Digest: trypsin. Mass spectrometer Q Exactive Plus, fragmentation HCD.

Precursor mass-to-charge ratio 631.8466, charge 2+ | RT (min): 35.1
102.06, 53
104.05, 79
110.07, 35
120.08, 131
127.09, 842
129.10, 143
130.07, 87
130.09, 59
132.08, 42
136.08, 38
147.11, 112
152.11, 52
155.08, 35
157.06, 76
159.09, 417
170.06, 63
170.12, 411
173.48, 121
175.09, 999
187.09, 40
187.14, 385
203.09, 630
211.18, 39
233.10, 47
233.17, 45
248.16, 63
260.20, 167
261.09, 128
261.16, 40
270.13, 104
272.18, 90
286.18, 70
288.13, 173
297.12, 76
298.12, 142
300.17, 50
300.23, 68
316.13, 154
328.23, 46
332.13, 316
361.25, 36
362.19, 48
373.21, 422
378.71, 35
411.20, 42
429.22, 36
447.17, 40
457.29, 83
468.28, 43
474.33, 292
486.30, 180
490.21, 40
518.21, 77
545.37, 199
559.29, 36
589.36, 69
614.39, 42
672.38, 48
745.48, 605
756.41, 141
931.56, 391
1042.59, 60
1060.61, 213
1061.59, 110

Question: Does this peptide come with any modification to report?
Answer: Yes; hydroxyisobutyrylation on K8.

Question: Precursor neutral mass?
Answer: The value is 1261.679 Da, the product of (m/z − 1.00728) and 2.

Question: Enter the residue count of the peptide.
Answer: The peptide has 10 residues.

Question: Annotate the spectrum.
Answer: 147.11 = y1 +K | 260.20 = y2 +L | 474.33 = y3 +K[hydroxyisobutyryl] | 545.37 = y4 +A | 745.48 = y6 +IS | 931.56 = y7 +W | 1060.61 = y8 +E | 203.09 = b2 +AM | 332.13 = b3 +E | 518.21 = b4 +W | 129.10 = y1-H2O | 130.09 = y1-NH3 | 614.39 = y5-H2O | 1042.59 = y8-H2O | 175.09 = a2 | 490.21 = a4 | 233.10 = internal ME-CO | 261.09 = internal ME | 272.18 = internal WI-CO | 286.18 = internal AK[hydroxyisobutyryl] | 288.13 = internal EW-CO | 298.12 = internal EW-H2O | 300.17 = internal WI | 300.23 = internal K[hydroxyisobutyryl]L-CO | 316.13 = internal EW | 328.23 = internal K[hydroxyisobutyryl]L | 373.21 = internal SAK[hydroxyisobutyryl] | 411.20 = internal EWI-H2O | 429.22 = internal EWI | 447.17 = internal MEW | 486.30 = internal ISAK[hydroxyisobutyryl] | 102.06 = immonium E | 104.05 = immonium M | 159.09 = immonium W

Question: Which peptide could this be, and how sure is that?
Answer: AMEWISAK[hydroxyisobutyryl]LK
Reliability: strong, 90%
Lower-ranked matches: none

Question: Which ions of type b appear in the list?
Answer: b2, b3 and b4.

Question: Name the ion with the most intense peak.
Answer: That's a2 at m/z 175.09, in other words the first 2 residues (AM), charge 1+, minus CO.

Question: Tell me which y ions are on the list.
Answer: y1, y2, y3, y4, y6, y7 and y8.

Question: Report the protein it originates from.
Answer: ATP-dependent 6-phosphofructokinase, platelet type (Pfkp, Q9WUA3), residues 692 to 701.